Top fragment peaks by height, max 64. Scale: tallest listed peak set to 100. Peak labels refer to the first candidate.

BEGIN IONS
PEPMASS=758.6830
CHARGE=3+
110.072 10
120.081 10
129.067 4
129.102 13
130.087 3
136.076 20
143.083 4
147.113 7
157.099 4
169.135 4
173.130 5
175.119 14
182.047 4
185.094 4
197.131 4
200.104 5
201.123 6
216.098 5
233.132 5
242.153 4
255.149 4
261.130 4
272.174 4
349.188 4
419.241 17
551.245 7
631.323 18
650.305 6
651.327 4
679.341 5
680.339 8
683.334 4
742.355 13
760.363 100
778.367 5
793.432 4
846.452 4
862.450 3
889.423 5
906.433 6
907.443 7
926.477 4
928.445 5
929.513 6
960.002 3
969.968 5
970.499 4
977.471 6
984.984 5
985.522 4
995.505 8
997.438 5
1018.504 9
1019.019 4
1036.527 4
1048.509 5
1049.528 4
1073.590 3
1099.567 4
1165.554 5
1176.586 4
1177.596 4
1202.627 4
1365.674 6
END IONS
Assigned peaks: {"y7-H2O": 760.363, "Y immonium": 136.076, "y1": 175.119, "y5": 551.245, "y8 13C": 907.443, "y9": 977.471, "y6": 650.305, "y8": 906.433, "y7": 778.367, "a2": 233.132, "y10": 1048.509, "b2-CH4SO": 197.131, "y3": 349.188, "b2": 261.130, "y11 13C": 1177.596, "y11": 1176.586}
Best candidate: M[Oxidation]LSTAYEQSAQAAQQVSDSSR
Confidence: 0.90
Modified residues: oxidation on M1 | Formula: C91H148N28O38S | Calculated mass: 2273.0230 Da | Explained intensity: 42% | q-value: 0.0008 | From protein: Laminin subunit beta-3 (LAMB3, Q13751) | Location: 717-737 | Taxon: Homo sapiens | Precursor neutral mass: 2273.027 Da

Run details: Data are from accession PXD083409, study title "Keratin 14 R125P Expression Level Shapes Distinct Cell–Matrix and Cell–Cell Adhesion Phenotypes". The sample is from Homo sapiens. The study asks how the expression level of the dominant keratin 14 R125P mutation, which causes epidermolysis bullosa simplex, reshapes the adhesome and matrisome. Integrin adhesion complexes were isolated from isogenic human keratinocyte lines expressing defined ratios of wild-type and mutant K14 and quantified by label-free spectral-count proteomics. Sample conditions: material: integrin adhesion complexes from keratinocytes; time: 72 h culture; extract: DTBP-crosslinked integrin adhesion complex isolation, in-gel trypsin digestion. enzyme=trypsin. Spectra from Q Exactive HF.